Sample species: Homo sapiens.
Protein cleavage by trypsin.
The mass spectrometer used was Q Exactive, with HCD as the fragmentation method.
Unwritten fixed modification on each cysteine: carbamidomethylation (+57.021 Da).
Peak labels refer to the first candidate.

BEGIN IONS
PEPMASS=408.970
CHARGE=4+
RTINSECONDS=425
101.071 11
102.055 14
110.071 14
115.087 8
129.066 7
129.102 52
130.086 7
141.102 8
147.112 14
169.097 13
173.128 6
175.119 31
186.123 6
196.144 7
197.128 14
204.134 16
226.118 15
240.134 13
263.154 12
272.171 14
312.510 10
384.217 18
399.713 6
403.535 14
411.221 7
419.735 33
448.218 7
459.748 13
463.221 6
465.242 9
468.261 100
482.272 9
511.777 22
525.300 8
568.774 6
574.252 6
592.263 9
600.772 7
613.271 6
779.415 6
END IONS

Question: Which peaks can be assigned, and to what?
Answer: 175.119: y1+, 130.086: y3+++, 525.300: y4+, 263.154: y4++, 384.217: y6++, 419.735: y7++, 468.261: y8++, 312.510: y8+++, 511.777: y9++, 411.221: y7-NH3++, 459.748: y8-NH3++, 240.134: b2-H2O+, 169.097: b3-H2O++, 465.242: b4-H2O+, 102.055: a1+, 226.118: internal PQ, 482.272: internal KPQQ, 101.071: immonium Q, 110.071: immonium H

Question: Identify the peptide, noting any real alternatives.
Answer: EKPQQSPAIEHGRR [99%]

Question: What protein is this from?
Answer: Myeloid leukemia factor 1 (MLF1, P58340), residues 235 to 248.

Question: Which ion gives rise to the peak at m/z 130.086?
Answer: Ion y3+++ is the peak at m/z 130.086: the last 3 residues (GRR), charge 3+.

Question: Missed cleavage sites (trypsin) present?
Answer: Missed cleavage count: 1; located after R13.

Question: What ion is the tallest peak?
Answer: m/z: 468.261 | Ion: y8++ | Description: the last 8 residues (PAIEHGRR), charge 2+